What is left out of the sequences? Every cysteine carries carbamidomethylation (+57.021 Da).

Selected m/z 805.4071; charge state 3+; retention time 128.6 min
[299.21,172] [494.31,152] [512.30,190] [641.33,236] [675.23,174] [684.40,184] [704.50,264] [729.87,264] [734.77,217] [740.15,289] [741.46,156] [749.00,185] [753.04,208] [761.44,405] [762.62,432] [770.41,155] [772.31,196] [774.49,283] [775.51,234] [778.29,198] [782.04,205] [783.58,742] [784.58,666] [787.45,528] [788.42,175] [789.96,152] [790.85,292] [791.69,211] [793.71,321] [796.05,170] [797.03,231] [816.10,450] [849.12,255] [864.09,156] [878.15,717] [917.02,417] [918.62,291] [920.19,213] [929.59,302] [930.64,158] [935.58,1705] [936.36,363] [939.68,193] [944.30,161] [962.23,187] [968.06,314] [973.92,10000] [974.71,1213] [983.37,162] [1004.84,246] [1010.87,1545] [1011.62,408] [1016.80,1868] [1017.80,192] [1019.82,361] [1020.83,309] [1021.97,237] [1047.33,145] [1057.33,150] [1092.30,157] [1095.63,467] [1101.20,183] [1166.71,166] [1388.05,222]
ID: [Carbamyl]-YFGTDGVRGVANSELTPELAFK 0.35
Precursor neutral mass: 2413.199 Da
Marked peaks: b19-H2O++ 1016.80; b7 783.58; y7-H2O 787.45; b10 1095.63; y8 918.62; y6 704.50; y7-H2O iso1 788.42

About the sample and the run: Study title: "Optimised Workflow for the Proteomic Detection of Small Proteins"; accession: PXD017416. Organism(s): Bacillus subtilis subsp. subtilis str. 168. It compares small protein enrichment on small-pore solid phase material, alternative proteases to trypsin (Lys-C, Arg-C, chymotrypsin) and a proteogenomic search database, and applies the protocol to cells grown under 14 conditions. Recorded for this sample: strain: 168 trp+; material: cells; extract: Lys-C digest; method: LTQ Orbitrap Elite, CID. The peptides come from proteins digested with trypsin. Fragmentation used: CID. Fragment masses are of low resolution, good to about 0.5 m/z.